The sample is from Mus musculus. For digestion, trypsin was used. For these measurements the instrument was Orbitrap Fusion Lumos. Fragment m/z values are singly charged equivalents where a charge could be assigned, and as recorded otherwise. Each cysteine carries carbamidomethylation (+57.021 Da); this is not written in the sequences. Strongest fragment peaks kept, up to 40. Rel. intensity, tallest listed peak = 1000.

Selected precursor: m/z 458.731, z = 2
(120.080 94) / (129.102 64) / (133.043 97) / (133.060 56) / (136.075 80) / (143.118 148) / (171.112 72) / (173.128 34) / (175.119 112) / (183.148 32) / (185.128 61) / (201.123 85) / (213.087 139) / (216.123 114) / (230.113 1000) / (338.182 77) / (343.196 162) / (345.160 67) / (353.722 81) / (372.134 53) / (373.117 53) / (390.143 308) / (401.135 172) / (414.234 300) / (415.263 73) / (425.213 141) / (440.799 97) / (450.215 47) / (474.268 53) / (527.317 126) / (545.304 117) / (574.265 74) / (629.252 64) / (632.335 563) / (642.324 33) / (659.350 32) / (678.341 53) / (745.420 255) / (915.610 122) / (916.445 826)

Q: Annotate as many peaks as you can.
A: immonium C(cam) (133.043); y1 (133.060); b2-NH3 (213.087); b2 (230.113); b3 (343.196); int(AIC) (345.160); y3-H2O (372.134); y3-NH3 (373.117); y3 (390.143); b4 (414.234); prec-NH3++ (450.215); b5 (527.317); y5 (574.265)

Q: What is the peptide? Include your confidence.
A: TQIAICPN
How sure: 95%

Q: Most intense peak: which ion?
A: The m/z 230.113 peak is b2, meaning the first 2 residues (TQ), charge 1+.